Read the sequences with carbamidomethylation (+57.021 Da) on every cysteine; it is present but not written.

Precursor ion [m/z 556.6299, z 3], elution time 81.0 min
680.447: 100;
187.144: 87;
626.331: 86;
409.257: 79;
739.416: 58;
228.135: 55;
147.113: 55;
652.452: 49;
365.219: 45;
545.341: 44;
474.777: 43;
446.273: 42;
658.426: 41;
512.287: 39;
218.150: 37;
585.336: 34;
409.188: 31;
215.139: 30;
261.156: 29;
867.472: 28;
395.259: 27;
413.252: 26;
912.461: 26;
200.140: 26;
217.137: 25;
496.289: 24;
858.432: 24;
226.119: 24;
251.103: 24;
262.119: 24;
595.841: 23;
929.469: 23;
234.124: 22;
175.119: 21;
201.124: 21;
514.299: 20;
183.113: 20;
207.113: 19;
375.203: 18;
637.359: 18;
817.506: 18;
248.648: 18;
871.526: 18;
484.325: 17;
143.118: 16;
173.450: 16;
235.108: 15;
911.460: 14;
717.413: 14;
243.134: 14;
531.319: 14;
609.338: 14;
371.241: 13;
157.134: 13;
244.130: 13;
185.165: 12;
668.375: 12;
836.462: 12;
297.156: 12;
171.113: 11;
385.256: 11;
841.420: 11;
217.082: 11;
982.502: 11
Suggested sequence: KANVTATDGAINFFAK
Certainty: 0.99
Runners-up: none
Precursor error: +0.0 ppm
Backbone bonds with an ion: 13 of 15
Protein: Fusobacterium outer membrane protein family (HMPREF0397_1154, D5RD69)
Position in protein: 694-709
Residues the ladder does not order: K1-A2, N3-V4
Peak assignments: y1 +K at 147.113; y2 +A at 218.150; y3 +F at 365.219; y3^2+ at 183.113; y4 +F at 512.287; y5 +N at 626.331; y6 +I at 739.416; y8 +GA at 867.472; y9 +D at 982.502; b2 +KA at 200.140; b4 +NV at 413.252; b5 +T at 514.299; b6 +A at 585.336; b9 +TDG at 858.432; b10 +A at 929.469; y2-17 at 201.124; b3-17 at 297.156; b5-18 at 496.289; b5-18^2+ at 248.648; b7-18 at 668.375; b10-18 at 911.460; a4 at 385.256; INF internal at 375.203; NFF internal at 409.188

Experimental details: Source species: Fusobacterium nucleatum subsp. nucleatum ATCC 23726. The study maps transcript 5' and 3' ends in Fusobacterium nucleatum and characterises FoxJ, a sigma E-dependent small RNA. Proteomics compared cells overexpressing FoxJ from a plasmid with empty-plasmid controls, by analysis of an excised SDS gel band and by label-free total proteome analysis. Sample details: strain: ATCC 23726; material: cells; genome: NZ_CP028109.1. The peptides result from digestion with trypsin. Spectra were acquired by HCD fragmentation; the instrument was Orbitrap Fusion.